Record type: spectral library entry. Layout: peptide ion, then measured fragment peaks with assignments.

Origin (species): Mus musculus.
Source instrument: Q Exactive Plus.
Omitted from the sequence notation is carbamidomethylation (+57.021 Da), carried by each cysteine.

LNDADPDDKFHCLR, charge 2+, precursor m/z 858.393
129.097 4
175.113 9
183.107 3
200.133 2
211.101 3
228.127 15
230.070 5
288.195 4
301.106 5
302.090 3
328.105 4
343.160 21 b3
369.167 5
397.170 3 b4-NH3
399.105 2
414.197 6 b4
416.139 10 int NDAD
435.238 3
448.232 13 y3
456.207 6 int PDDK
466.191 3
488.245 5 y7++
511.213 7 b5-H2O
512.195 4 b5-NH3
529.224 24 b5
541.264 2
585.288 22 y4
594.283 74 y9++
598.301 3
603.279 3 int PDDKF
651.796 8 y10++
652.289 2 y10++ isotope
687.314 16 y11++
732.358 17 y5
744.827 13 y12++
757.343 3
761.363 5
793.331 3 y13-NH3++
801.849 14 y13++
807.331 4
823.391 4
825.057 3
825.393 3
828.383 9
840.875 4
849.391 14 prec-H2O++
849.882 17 prec-NH3++
856.323 3 b8
860.451 22 y6
931.466 4
975.479 15 y7
990.989 3
1056.478 4
1059.528 3
1090.514 6 y8
1131.493 4 b10
1169.542 3 y9-H2O
1170.536 5 y9-NH3
1187.558 100 y9
1268.544 3 b11
1302.587 17 y10
1373.621 5 y11
1488.651 8 y12
1516.718 3
Assignment confidence: 99%

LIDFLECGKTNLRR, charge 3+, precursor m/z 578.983
120.080 3 imm(F)
129.102 4
136.075 2
143.117 2
175.118 7 y1
195.014 3
197.009 3
199.180 41 a2
207.112 4
210.024 2
212.020 2
212.040 1
227.174 8 b2
235.107 3 int DF-CO
263.101 3 int DF
342.201 5 b3
359.669 1
376.186 2 int IDF
408.194 2
422.760 1 y7++
456.722 4
494.264 1 y8-NH3++
502.773 7 y8++
503.598 1 y12+++
513.619 1
525.324 1
525.574 1
540.090 5
540.341 5 y4-H2O
541.281 2 y13+++
546.281 3
556.848 2
557.097 3
558.785 1 y9-NH3++
563.599 2
563.847 2
564.103 2
564.356 3
567.294 11 y9++
567.859 14
568.103 17
574.621 1
574.862 4
575.110 4
623.836 13 y10++
688.858 2 y11-NH3++
689.349 1 y11-NH3++ isotope
697.370 30 y11++
704.768 1
709.372 2
718.328 1
741.773 1
742.118 2
745.877 3 y12-H2O++
746.372 12 y12-NH3++
754.883 100 y12++
756.797 1
759.883 2
802.912 1 y13-NH3++
811.425 17 y13++
815.384 2
816.398 2
874.442 1
1334.654 2
Assignment confidence: 99%

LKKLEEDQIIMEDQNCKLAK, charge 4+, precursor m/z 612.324
169.133 4
178.053 31
186.123 2
199.180 4 int II-CO
203.084 2
210.025 100
217.136 7 int IM-CO
218.150 6 y2
227.175 2 int II
233.094 2 int ME-CO
242.185 3 b2
244.092 4 int DQ
245.131 4 int IM
261.090 3 int ME
331.233 4 y3
357.067 3
376.116 2 int MED
404.031 3
422.721 3 y7-NH3++
426.245 7
428.573 2
428.742 5 b7++
431.233 2 y7++
437.255 5
444.171 2
483.764 2 b8-H2O++
484.258 3 b8-NH3++
488.747 5 y8++
492.771 7 b8++
526.804 4
535.316 7
540.803 2 b9-NH3++
544.263 4 y9-H2O++
549.313 5 b9++
553.268 9 y9++
596.351 2
608.065 2 prec-NH3++++
608.317 2 prec-NH3++++ isotope
615.299 2
618.788 27 y10++
642.356 8
667.424 2
675.330 25 y11++
677.874 4
713.396 4
731.872 6 y12++
733.401 5 y6
741.450 3 b6
743.361 3
787.388 2 y13-NH3++
844.437 2 y7-NH3
856.467 5
861.459 4 y7
871.455 3
959.443 2
967.518 2
976.488 8 y8
984.533 12 b8
1010.565 2
1088.511 2 y9-NH3
1090.467 2
1097.617 6 b9
1105.528 9 y9
1236.568 6 y10
Assignment confidence: 99%